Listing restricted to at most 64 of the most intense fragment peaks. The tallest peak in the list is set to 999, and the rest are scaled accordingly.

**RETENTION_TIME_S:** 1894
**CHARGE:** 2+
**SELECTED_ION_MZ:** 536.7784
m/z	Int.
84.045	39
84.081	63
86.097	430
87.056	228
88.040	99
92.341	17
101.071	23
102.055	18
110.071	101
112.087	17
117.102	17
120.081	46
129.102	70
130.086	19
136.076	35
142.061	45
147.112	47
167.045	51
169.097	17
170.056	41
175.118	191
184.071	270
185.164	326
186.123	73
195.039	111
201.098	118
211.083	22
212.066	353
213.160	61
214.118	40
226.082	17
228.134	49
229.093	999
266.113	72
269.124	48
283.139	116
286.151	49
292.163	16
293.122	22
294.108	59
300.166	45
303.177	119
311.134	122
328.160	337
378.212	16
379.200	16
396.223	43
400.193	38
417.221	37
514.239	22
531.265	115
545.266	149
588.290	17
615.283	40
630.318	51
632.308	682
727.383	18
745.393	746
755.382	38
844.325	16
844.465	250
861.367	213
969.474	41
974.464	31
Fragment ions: 84.045 = immonium Q-NH3, 86.097 = immonium L/I, 87.056 = a1, 101.071 = immonium Q, 112.087 = immonium R-NH3, 175.118 = y1, 185.164 = internal-VI-CO, 186.123 = internal-NV-CO, 201.098 = a2, 211.083 = b2-H2O, 212.066 = b2-NH3, 213.160 = internal-VI, 214.118 = internal-NV, 229.093 = b2, 286.151 = y2-NH3, 300.166 = a3, 303.177 = y2, 311.134 = b3-NH3, 328.160 = b3, 400.193 = y3-NH3, 417.221 = y3, 514.239 = y4-NH3, 531.265 = y4, 615.283 = y5-NH3, 632.308 = y5, 727.383 = y6-H2O, 745.393 = y6, 844.465 = y7
Ranking: {"NNVITNNQR": "99%"}
Chemical formula: C42H73N17O16 | Protein: Phosphoglycerate kinase (pgk1, Q7ZV29) | Position in protein: 31-39 | Species: Danio rerio | Observed mass: 1071.542 Da | Order not shown by the fragments: none

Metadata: Species of origin: Danio rerio. The sample: material: whole larvae; time: 6 days post fertilization. For digestion, trypsin was used. MS used: Q Exactive.